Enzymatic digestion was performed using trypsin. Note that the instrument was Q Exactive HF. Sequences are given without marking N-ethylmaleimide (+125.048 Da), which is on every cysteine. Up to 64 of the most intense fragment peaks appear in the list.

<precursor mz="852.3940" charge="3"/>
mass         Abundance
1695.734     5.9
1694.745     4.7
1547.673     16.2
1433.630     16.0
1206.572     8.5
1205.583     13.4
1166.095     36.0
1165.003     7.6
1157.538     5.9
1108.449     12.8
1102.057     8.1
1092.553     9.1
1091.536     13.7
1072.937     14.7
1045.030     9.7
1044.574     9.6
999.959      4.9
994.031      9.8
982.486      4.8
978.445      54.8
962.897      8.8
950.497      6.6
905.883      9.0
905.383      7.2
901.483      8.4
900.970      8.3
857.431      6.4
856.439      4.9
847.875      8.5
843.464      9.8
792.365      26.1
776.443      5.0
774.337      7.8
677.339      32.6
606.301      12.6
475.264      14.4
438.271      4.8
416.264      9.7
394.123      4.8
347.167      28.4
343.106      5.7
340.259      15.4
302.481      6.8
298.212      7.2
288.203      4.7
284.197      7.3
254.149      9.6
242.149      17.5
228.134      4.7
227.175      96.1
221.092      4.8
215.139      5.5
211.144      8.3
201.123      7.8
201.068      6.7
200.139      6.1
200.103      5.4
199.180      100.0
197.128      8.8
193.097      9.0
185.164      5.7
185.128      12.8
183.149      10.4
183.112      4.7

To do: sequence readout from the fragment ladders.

The neutral mass of the precursor (m/z 852.3940, 3+) is 2554.160 Da.

The y ions, taken from the C-terminus, build up from water plus a proton (19.018):
y? 347.167: +328.149 = an unresolved gap
y? 475.264: +128.097 = K
y? 606.301: +131.037 = M
y? 677.339: +71.038 = A
y? 792.365: +115.026 = D
y? 978.445: +186.080 = W
y? 1091.536: +113.091 = L/I
y? 1205.583: +114.047 = N
y? 1433.630: +228.047 = C(+125.05)
y? 1547.673: +114.043 = N
y? 1694.745: +147.072 = F
Final y -> MH+: 860.42 = an unresolved gap

b ions in order from the N-terminus, measured from a proton (1.007):
b2 227.175: +226.168 = maybe L/I + L/I
b3 340.259: +113.084 = L/I

Between the cleavages of b 340.259 and y 1694.745, by the precursor mass: 521.17 = an unresolved gap

These steps get as far as <226.168>L<521.17>FNCNLWDAMK<328.149>, leaving the gaps open. I and L are not distinguished.

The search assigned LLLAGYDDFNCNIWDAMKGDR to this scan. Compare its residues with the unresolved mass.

226.168 = LL (calculated 226.168)
521.17 = AGYDD (calculated 521.176)
328.149 = GDR (calculated 328.150)
The peptide's calculated mass is 2554.162 Da.

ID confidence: 0.99
Fragment assignments: int. LA = 185.128, int. GY-CO = 193.097, a2+ = 199.180, int. NI-CO = 200.139, int. GY = 221.092, b2+ = 227.175, int. NI = 228.134, int. LAG = 242.149, int. LLA = 298.212, b3+ = 340.259, int. NC = 343.106, y3+ = 347.167, int. YDD = 394.123, y4+ = 475.264, y5+ = 606.301, y6+ = 677.339, y12++ = 774.337, y7+ = 792.365, y13++ = 847.875, y14++ = 905.383, y14++ isotope = 905.883, y15++ = 962.897, y8+ = 978.445, y17++ = 1072.937, y9+ = 1091.536, y18++ = 1108.449, y19++ = 1165.003, y10+ = 1205.583, y11+ = 1433.630, y12+ = 1547.673, y13+ = 1694.745, y13+ isotope = 1695.734